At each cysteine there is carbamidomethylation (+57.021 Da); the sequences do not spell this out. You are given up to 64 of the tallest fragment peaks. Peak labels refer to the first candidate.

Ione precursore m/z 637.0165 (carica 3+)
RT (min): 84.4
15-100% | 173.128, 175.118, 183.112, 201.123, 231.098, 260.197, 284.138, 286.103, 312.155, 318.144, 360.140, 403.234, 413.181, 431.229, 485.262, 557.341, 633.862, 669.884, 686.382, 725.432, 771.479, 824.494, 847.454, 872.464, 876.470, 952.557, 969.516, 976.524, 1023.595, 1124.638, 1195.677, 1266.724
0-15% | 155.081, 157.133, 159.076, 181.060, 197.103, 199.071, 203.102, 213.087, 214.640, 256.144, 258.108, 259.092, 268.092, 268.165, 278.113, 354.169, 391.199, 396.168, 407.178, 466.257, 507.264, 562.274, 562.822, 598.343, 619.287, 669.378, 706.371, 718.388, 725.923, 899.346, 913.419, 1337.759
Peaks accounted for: {"173.128": "a2+", "183.112": "b2-H2O+", "201.123": "b2+", "260.197": "y2+", "312.155": "b3-H2O+", "360.140": "internal-TEE", "562.822": "y10++", "598.343": "y11++", "633.862": "y12++", "669.378": "y13++", "725.432": "y6+", "725.923": "y14++", "824.494": "y7+", "952.557": "y8+", "1023.595": "y9+", "1124.638": "y10+", "1195.677": "y11+", "1266.724": "y12+", "1337.759": "y13+"}
Best candidate: VTEELAAATAQVSHLQLK [very high]
Modifications: none
Formula: C83H141N23O28
Precursor mass error: -2.1 ppm
Protein match: FK506-binding protein 15 (FKBP15, Q5T1M5)
Residues: 641-658
Measured neutral mass: 1908.028 Da

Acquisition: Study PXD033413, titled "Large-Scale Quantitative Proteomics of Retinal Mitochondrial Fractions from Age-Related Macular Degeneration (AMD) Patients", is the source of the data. The sample analysed here came from Homo sapiens. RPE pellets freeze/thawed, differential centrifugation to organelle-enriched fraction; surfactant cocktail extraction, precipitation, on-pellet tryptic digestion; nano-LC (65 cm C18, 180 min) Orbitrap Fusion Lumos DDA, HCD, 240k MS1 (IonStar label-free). Recorded for this sample: material: retinal pigment epithelium, organelle-enriched fraction; clinical group: no AMD (Minnesota Grading System stage 1). Digestion protease: trypsin. Note that the instrument was Orbitrap Fusion Lumos.